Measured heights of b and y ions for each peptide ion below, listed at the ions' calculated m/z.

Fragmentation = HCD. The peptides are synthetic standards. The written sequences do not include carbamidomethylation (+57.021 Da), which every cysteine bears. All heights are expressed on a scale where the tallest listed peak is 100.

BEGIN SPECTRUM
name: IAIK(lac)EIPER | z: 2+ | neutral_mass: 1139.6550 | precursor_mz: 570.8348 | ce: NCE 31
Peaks
• 175.119/100% (y1)
• 185.128/54% (b2)
• 298.213/5% (b3)
• 304.162/17% (y2)
• 322.174/4% (y5²⁺)
• 401.214/96% (y3)
• 422.232/59% (y6²⁺)
• 478.774/52% (y7²⁺)
• 514.293/45% (y8²⁺)
• 514.298/45% (y4)
• 627.371/10% (b5)
• 643.341/73% (y5)
• 843.457/92% (y6)
• 956.541/40% (y7)
• 1027.578/40% (y8)
END SPECTRUM

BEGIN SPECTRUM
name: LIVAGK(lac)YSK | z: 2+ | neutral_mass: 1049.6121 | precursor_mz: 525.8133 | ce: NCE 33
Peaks
• 147.113/12% (y1)
• 227.175/43% (b2)
• 234.145/7% (y2)
• 326.244/5% (b3)
• 327.713/16% (b6²⁺)
• 397.208/20% (y3)
• 597.324/4% (y4)
• 654.346/26% (y5)
• 654.419/14% (b6)
• 725.383/52% (y6)
• 824.451/100% (y7)
• 937.535/5% (y8)
END SPECTRUM

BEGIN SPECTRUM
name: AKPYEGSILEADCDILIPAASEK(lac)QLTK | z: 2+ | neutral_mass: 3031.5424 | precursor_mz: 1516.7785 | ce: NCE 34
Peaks
• 248.160/4% (y2)
• 361.245/8% (y3)
• 489.303/11% (y4)
• 689.419/14% (y5)
• 818.462/4% (y6)
• 846.436/5% (b8)
• 905.494/7% (y7)
• 976.531/5% (y8)
• 1047.568/4% (y9)
• 1088.562/5% (b10)
• 1144.621/100% (y10)
• 1257.705/12% (y11)
• 1274.626/6% (b12)
• 1370.789/6% (y12)
END SPECTRUM

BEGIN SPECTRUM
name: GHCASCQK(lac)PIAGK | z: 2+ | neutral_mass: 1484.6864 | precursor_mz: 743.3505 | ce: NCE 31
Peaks
• 147.113/11% (y1)
• 195.088/100% (b2)
• 204.134/26% (y2)
• 275.171/42% (y3)
• 355.118/5% (b3)
• 388.255/5% (y4)
• 401.142/1% (b7²⁺)
• 485.308/51% (y5)
• 549.726/3% (b9²⁺)
• 685.424/6% (y6)
• 813.483/2% (y7)
END SPECTRUM

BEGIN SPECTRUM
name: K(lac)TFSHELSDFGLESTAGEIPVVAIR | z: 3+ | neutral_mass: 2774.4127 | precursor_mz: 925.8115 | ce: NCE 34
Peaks
• 175.119/15% (y1)
• 288.203/5% (y2)
• 302.171/4% (b2)
• 327.719/3% (y6²⁺)
• 359.240/9% (y3)
• 449.239/2% (b3)
• 458.232/2% (b7²⁺)
• 458.309/5% (y4)
• 557.377/3% (y5)
• 559.262/15% (b9²⁺)
• 632.796/4% (b10²⁺)
• 654.430/82% (y6)
• 661.307/25% (b11²⁺)
• 673.330/5% (b5)
• 717.849/5% (b12²⁺)
• 767.514/26% (y7)
• 782.370/3% (b13²⁺)
• 802.373/14% (b6)
• 887.473/4% (y17²⁺)
• 896.556/18% (y8)
• 915.457/16% (b7)
• 953.578/100% (y9)
• 1002.489/7% (b8)
• 1024.615/45% (y10)
• 1117.516/26% (b9)
• 1125.663/15% (y11)
• 1212.695/22% (y12)
• 1264.584/15% (b10)
• 1321.606/38% (b11)
• 1341.737/9% (y13)
• 1434.690/13% (b12)
• 1511.843/1% (y15)
• 1563.733/8% (b13)
END SPECTRUM